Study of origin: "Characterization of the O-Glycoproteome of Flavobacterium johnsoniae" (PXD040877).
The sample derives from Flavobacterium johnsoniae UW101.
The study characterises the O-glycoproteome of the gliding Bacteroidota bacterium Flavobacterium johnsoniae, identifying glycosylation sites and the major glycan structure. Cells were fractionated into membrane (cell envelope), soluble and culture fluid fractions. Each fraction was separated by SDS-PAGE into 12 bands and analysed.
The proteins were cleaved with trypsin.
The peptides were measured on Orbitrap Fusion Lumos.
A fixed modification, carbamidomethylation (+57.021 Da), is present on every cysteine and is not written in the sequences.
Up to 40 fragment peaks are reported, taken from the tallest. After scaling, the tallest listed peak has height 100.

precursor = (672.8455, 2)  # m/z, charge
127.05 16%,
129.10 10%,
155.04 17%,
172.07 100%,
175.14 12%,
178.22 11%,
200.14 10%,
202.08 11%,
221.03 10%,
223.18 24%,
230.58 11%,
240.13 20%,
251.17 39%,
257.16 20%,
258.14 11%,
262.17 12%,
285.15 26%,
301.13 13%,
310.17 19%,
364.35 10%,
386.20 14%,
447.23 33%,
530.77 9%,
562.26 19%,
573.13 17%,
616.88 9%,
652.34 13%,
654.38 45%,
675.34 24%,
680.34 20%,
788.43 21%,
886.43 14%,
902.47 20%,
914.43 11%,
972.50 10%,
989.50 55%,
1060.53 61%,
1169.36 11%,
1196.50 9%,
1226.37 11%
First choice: GNIASNLLDHYK (confident)
PTMs: none; Elemental formula: C59H93N17O19; Calculated monoisotopic mass: 1343.6834 Da; Intensity explained: 59%; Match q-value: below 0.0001; Neutral mass: 1343.676 Da
Peaks accounted for:
127.05 16% unassigned,
129.10 10% y1-H2O,
155.04 17% b2-NH3,
172.07 100% b2,
175.14 12% unassigned,
178.22 11% unassigned,
200.14 10% unassigned,
202.08 11% int SN,
221.03 10% unassigned,
223.18 24% unassigned,
230.58 11% unassigned,
240.13 20% unassigned,
251.17 39% unassigned,
257.16 20% a3,
258.14 11% unassigned,
262.17 12% unassigned,
285.15 26% b3,
301.13 13% int HY,
310.17 19% y2,
364.35 10% unassigned,
386.20 14% y6-NH3²⁺,
447.23 33% y3,
530.77 9% y9²⁺,
562.26 19% y4,
573.13 17% unassigned,
616.88 9% unassigned,
652.34 13% b7-H2O,
654.38 45% unassigned,
675.34 24% y5,
680.34 20% unassigned,
788.43 21% y6,
886.43 14% unassigned,
902.47 20% y7,
914.43 11% unassigned,
972.50 10% unassigned,
989.50 55% y8,
1060.53 61% y9,
1169.36 11% unassigned,
1196.50 9% unassigned,
1226.37 11% unassigned